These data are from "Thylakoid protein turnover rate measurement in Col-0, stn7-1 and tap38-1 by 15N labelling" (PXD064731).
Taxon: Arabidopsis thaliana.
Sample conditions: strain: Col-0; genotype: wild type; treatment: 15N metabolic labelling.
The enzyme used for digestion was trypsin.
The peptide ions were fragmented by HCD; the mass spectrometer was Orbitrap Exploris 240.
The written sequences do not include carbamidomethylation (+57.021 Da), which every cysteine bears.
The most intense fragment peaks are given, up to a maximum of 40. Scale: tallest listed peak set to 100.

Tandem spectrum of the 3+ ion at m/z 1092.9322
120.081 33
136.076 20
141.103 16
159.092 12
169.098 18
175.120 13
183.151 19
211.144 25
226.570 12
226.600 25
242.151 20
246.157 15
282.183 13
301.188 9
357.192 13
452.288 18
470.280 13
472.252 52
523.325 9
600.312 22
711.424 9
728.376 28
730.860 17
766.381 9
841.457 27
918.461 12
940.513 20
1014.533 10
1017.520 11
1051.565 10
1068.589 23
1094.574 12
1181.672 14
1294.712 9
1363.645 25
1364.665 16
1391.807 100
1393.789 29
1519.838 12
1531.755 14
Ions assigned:
imm F: 120.081
int(PA-CO): 141.103
imm W: 159.092
int(PA): 169.098
y1: 175.120
int(PI-CO): 183.151
int(PI): 211.144
int(LQ): 242.151
y2: 246.157
int(PAI): 282.183
b3: 357.192
int(ILQP): 452.288
b4: 470.280
y4: 472.252
int(PAILQ): 523.325
y5: 600.312
b6: 711.424
y6: 728.376
y7: 841.457
y8: 940.513
b9: 1014.533
y9-NH3: 1051.565
y9: 1068.589
y10: 1181.672
b12: 1363.645
y12: 1391.807
y13: 1519.838
b14: 1531.755
Call: IWGLLQSSESFDPAILQPILQVLQQPEAR (confidence 99%)
Mods: none; Elemental formula: C150H238N38O44; Intensity explained: 77%; Cleavages seen: 17 of 28; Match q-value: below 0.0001; Measured neutral mass: 3275.775 Da; Residues whose order the peaks leave open: I1-G3, L5-Q6, S7-E9, S10-D12, P13-A14, P18-I19, P26-E27